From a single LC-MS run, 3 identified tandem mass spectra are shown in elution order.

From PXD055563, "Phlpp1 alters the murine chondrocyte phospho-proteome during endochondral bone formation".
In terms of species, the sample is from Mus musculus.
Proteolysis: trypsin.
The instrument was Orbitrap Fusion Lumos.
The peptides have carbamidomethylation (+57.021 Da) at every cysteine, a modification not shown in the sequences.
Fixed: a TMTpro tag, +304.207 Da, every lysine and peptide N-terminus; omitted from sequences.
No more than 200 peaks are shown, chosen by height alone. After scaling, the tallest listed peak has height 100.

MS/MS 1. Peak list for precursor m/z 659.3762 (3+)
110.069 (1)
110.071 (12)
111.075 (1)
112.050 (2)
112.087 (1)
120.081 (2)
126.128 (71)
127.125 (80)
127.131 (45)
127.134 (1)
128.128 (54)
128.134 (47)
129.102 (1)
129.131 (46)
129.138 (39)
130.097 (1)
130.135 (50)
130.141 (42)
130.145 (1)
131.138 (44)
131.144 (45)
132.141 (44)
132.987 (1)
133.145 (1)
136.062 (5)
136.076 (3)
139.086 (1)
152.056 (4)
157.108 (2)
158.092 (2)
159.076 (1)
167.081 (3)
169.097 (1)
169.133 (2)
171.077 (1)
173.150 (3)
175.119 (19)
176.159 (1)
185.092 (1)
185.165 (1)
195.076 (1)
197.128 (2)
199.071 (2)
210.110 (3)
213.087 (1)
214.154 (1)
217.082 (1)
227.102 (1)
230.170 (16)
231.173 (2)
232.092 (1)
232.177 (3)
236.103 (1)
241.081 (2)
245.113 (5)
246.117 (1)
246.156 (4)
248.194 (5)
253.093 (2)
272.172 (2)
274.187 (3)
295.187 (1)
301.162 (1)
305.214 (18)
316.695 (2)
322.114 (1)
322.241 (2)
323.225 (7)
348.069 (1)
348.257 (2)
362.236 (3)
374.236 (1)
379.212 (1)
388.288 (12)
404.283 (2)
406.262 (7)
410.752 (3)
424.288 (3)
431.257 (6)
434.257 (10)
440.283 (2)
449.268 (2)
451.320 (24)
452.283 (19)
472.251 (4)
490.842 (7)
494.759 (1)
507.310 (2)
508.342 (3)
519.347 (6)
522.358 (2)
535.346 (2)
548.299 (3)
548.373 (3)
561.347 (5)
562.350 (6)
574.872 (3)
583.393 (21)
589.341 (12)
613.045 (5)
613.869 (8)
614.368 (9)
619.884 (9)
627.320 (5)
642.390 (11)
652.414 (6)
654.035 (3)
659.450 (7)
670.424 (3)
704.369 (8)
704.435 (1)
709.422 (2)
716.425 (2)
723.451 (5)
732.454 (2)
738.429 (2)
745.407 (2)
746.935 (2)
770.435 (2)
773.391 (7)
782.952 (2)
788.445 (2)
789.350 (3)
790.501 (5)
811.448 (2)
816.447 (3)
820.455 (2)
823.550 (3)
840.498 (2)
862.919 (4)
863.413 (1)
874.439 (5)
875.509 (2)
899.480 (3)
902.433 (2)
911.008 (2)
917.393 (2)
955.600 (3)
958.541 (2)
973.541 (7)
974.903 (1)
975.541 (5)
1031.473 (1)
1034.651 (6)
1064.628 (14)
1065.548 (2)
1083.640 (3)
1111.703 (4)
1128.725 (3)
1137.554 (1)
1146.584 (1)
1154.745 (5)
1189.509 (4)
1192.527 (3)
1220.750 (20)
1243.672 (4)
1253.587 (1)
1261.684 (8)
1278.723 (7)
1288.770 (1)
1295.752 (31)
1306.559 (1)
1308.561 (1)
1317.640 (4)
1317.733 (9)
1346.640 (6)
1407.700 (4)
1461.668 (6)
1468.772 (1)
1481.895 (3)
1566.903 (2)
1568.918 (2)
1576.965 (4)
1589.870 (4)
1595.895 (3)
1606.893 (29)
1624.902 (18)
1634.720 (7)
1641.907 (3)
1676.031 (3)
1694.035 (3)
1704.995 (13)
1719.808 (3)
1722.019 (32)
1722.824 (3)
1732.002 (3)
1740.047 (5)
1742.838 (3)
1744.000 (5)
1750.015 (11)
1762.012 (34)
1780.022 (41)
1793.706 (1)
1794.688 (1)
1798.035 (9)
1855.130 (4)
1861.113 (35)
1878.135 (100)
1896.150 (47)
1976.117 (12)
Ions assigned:
tag reporter	127.125
tag reporter	126.128
tag reporter	128.128
tag reporter	130.135
tag reporter	128.134
tag reporter	129.131
tag reporter	127.131
tag reporter	131.144
tag reporter	132.141
tag reporter	131.138
tag reporter	130.141
tag reporter	129.138
b9-H3PO4	1295.752
y5	583.393
y1	175.119
cleaved tag	305.214
precursor	1976.117
b8++ M+1	614.368
b8++	613.869
y6-H3PO4	652.414
b7	1111.703
b6	955.600
y2	274.187
y1-NH3	158.092
y1-H2O	157.108
y13-H3PO4++	709.422
tag reporter	127.134
immonium R-NH3	112.087
tag reporter	130.145
tag reporter	133.145
Sequence: RVPAVQRDS(+79.97)PVIVR (confidence 90%)
Residues whose order the peaks leave open: R1-Q6, P10-I12

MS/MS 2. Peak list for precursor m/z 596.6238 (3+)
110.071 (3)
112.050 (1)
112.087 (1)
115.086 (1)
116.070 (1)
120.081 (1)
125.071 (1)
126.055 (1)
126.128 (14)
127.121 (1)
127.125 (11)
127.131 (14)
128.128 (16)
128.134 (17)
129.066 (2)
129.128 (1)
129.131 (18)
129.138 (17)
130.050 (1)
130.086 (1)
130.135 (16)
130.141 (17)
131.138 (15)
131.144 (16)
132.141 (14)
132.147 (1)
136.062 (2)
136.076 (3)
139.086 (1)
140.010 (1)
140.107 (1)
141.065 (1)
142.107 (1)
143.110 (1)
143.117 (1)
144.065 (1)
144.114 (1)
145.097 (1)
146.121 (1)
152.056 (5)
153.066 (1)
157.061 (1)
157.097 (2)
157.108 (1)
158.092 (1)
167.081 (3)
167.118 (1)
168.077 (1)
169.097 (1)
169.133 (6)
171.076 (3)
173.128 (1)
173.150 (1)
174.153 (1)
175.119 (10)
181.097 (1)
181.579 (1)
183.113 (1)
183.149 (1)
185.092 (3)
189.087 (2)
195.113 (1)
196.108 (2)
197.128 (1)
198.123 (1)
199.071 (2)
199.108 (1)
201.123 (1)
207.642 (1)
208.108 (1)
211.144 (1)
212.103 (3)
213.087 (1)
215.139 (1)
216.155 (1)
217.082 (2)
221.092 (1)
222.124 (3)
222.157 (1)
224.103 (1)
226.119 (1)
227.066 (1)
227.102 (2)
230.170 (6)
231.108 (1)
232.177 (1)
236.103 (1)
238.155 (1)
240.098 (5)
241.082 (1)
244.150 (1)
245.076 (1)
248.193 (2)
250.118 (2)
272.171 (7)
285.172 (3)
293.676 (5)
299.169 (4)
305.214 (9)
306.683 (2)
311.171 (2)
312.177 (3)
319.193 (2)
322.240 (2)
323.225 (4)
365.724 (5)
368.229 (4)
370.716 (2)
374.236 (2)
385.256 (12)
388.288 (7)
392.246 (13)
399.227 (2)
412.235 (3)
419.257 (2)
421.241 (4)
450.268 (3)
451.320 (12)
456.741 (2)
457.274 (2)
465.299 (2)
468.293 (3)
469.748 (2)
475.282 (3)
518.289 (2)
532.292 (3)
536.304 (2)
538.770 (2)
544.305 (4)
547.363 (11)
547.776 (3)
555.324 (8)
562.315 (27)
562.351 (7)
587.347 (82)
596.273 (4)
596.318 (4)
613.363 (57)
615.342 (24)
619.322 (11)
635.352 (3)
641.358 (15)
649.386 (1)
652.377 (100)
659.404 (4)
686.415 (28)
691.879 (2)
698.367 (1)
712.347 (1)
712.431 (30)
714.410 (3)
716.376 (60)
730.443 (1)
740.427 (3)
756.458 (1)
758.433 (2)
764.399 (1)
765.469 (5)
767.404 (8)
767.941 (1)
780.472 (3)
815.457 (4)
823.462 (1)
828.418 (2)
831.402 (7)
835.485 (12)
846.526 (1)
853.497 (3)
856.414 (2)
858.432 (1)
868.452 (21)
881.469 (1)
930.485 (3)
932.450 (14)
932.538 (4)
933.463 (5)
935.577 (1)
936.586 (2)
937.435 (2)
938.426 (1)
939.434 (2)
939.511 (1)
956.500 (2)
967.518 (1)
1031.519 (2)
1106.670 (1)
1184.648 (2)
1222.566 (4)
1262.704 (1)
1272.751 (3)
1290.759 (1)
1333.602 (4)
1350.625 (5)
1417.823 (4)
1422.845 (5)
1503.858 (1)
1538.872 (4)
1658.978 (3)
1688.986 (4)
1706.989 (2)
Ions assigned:
y6-CH4SO	652.377
y6	716.376
b3-H3PO4	562.315
y8-CH4SO	868.452
tag reporter	129.131
tag reporter	130.141
tag reporter	128.134
tag reporter	129.138
tag reporter	130.135
tag reporter	131.144
tag reporter	128.128
tag reporter	131.138
tag reporter	127.131
y8	932.450
tag reporter	126.128
tag reporter	132.141
b1	392.246
y3	385.256
tag reporter	127.125
y5	619.322
y1	175.119
cleaved tag	305.214
y7-CH4SO	767.404
y5-CH4SO	555.324
y7	831.402
y3-NH3	368.229
y4-CH4SO	468.293
y4	532.292
b2-H2O	475.282
a2	465.299
b5	856.414
a5	828.418
b5-H3PO4	758.433
y9	1031.519
y9-CH4SO	967.518
y6-H2O	698.367
tag reporter	129.128
y1-NH3	158.092
y1-H2O	157.108
tag reporter	127.121
immonium R-NH3	112.087
tag reporter	132.147
Sequence: STS(+79.97)PVTDPSM(+15.99)PIR (confidence 90%) / ST(+79.97)SPVTDPSM(+15.99)PIR (confidence 10%)
Too few site-determining ions to place the modification firmly.
Residues whose order the peaks leave open: T2-P4, P11-I12

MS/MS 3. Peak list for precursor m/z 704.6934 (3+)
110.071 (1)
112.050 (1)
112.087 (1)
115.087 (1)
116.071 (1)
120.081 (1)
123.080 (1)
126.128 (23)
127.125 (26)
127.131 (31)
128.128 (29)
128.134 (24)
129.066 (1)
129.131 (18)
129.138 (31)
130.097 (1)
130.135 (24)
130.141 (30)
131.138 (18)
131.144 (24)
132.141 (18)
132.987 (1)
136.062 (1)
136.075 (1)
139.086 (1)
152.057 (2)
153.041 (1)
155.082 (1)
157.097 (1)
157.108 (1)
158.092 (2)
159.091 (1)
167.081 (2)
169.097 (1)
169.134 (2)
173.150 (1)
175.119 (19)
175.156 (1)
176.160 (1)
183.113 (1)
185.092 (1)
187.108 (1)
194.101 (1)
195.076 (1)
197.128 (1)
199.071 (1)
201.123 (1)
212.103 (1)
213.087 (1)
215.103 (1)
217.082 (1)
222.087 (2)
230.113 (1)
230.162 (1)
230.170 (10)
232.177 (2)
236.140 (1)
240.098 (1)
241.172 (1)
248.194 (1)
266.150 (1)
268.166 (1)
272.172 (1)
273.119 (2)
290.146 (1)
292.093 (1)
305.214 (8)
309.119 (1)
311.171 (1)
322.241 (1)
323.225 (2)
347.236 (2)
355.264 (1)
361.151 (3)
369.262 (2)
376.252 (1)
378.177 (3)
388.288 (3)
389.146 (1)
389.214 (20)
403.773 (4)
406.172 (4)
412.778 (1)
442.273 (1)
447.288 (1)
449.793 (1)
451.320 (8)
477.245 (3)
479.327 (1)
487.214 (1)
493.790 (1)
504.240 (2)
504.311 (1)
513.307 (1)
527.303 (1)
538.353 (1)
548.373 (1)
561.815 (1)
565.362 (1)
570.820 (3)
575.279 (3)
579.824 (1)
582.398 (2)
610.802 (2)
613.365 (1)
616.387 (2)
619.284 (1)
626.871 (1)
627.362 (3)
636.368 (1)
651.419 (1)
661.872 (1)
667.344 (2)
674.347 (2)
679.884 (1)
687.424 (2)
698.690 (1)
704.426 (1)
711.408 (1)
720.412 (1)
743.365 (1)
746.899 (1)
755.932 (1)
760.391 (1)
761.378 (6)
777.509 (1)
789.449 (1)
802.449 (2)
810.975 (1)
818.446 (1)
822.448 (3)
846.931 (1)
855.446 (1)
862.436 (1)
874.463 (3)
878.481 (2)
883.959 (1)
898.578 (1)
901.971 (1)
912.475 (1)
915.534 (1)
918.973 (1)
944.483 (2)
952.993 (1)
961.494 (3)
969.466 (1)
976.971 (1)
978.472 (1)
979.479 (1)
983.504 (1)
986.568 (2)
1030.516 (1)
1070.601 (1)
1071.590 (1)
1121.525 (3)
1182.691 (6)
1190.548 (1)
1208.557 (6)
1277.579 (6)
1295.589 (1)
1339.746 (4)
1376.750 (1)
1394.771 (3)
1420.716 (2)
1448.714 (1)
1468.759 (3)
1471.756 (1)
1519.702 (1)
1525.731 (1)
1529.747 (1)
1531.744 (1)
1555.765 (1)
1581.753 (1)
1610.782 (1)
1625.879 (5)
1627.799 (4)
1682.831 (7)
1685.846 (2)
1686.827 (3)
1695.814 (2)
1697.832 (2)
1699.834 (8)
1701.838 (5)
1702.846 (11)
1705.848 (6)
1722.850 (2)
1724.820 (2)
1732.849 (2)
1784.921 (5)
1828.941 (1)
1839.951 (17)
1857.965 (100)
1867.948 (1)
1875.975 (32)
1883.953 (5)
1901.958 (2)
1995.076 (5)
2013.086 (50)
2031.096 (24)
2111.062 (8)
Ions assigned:
tag reporter	129.138
tag reporter	127.131
tag reporter	130.141
tag reporter	128.128
tag reporter	127.125
tag reporter	128.134
tag reporter	131.144
tag reporter	130.135
tag reporter	126.128
y3	389.214
y1	175.119
tag reporter	129.131
tag reporter	131.138
tag reporter	132.141
cleaved tag	305.214
y7	761.378
y11	1208.557
b10-H2O	1705.848
y12-H3PO4	1277.579
b10-H3PO4	1625.879
b2-H3PO4++	403.773
y9	961.494
y5	575.279
y8	874.463
b5-H3PO4++	570.820
b6-H3PO4++	627.362
y10	1121.525
y2-NH3	273.119
b7-H2O	1420.716
y4	504.240
b1++	369.262
y1-NH3	158.092
b5-H2O++	610.802
y6	674.347
b6-H2O++	667.344
b4-H3PO4++	527.303
b8-H3PO4++	720.412
b10++	862.436
b3-H3PO4++	447.288
y4-NH3	487.214
b9-H3PO4++	755.932
y2	290.146
y11-H2O	1190.548
immonium R-NH3	112.087
b8-H2O++	760.391
precursor-H2O+++	698.690
y7-H2O	743.365
y1-H2O	157.108
Sequence: KS(+79.97)SCSLSVADVDR (confidence 95%)
Residues whose order the peaks leave open: none